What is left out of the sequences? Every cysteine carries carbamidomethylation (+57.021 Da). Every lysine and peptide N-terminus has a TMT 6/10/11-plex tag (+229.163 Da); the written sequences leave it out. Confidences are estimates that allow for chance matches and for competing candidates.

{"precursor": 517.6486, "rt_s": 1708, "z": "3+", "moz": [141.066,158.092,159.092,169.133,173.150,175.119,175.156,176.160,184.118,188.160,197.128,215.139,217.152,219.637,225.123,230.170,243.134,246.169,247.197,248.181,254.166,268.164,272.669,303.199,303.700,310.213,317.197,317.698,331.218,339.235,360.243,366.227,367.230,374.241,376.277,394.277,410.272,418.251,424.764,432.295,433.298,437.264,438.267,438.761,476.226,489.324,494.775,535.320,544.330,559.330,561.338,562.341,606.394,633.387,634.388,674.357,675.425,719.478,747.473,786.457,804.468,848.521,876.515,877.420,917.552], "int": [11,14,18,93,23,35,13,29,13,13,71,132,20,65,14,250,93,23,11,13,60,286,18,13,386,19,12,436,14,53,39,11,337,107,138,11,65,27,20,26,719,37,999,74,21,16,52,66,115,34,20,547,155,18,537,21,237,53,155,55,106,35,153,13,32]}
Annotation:
- y1 +K, 376.277
- y2 +G, 433.298
- y2 2+, 217.152
- y3 +E, 562.341
- y4 +L, 675.425
- y5 +E, 804.468
- y6 +L, 917.552
- b1 +H, 367.230
- b1 2+, 184.118
- b2 +A, 438.267
- b2 2+, 219.637
- b3 +P, 535.320
- b3 2+, 268.164
- b4 +V, 634.388
- b4 2+, 317.698
- b5 +L, 747.473
- b5 2+, 374.241
- b6 +E, 876.515
- b6 2+, 438.761
- y3-H2O, 544.330
- y3-H2O 2+, 272.669
- y5-H2O, 786.457
- a1, 339.235
- a2, 410.272
- a4, 606.394
- a5, 719.478
- a6, 848.521
- internal-PV-CO, 169.133
- internal-PV, 197.128
- internal-LE-CO, 215.139
- internal-LE-H2O, 225.123
- internal-LE, 243.134
- internal-PVL, 310.213
- cleaved tag, 230.170
Putative IDs: {"HAPVLELEGK": "99%"}
Molecular formula: C65[13C]8H121N15[15N]2O19 | Calculated monoisotopic mass: 1549.9234 Da | Backbone bonds with an ion: 9 of 9 | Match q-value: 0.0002 | Observed mass: 1549.924 Da | Order taken from the database: none

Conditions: The sample material stems from Rattus norvegicus. Recorded for this sample: material: whole brain. Peptides were produced with trypsin as the protease. Mass spectrometer Orbitrap Fusion, fragmentation HCD.